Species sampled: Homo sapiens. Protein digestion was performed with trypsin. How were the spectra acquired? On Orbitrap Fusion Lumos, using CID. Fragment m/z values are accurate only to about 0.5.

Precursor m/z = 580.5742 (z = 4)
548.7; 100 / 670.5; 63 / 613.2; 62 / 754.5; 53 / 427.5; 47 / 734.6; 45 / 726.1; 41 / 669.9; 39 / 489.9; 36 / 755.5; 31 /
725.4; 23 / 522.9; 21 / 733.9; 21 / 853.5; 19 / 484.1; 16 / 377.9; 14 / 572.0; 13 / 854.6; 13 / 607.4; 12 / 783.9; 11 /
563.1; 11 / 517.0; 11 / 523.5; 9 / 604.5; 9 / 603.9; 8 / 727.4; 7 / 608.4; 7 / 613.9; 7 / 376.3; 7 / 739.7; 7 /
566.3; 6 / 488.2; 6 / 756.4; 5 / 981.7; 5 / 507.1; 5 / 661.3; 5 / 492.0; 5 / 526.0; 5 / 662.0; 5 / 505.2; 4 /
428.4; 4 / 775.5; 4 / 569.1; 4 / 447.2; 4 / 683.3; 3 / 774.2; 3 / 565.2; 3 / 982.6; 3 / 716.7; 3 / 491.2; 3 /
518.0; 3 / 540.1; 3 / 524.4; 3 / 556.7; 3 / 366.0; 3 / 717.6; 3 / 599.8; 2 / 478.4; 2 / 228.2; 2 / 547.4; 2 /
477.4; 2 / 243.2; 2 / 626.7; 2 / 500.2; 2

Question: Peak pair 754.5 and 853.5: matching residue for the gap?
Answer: The distance between the peaks is 99.0, which fits the residue mass of valine (V), 99.1.

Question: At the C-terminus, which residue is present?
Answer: Lysine (K)

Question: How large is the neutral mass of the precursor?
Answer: That works out to 2318.268 Da: (m/z − 1.00728) × 4.

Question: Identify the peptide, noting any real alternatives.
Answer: [+229.1629]-MVFFVQNEPPHQIFK[+229.1629]
Certainty: 99%
Also possible: none found

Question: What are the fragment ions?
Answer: y1 376.3, b4 2+ 377.9, b5 2+ 427.5, y10 3+ 489.9, y11 3+ 522.9, y2 523.5, y2 iso1 524.4, y7 2+ or b7 2+ 548.7, y12 3+ 572.0, b8-H2O 2+ or y8-H2O 2+ 603.9, b3 607.4, y8 2+ or b8 2+ 613.2, y9 2+ 669.9, y10-H2O 2+ or y10-NH3 2+ 725.4, y10 2+ 733.9, b4 754.5, b4 iso1 755.5, y11 2+ 783.9, b5 853.5, b5 iso1 854.6

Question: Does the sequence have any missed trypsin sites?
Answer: Missed cleavages: none.

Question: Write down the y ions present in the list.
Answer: y1, y2, y9, y10, y11 and y12.

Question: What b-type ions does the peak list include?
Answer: b3, b4 and b5.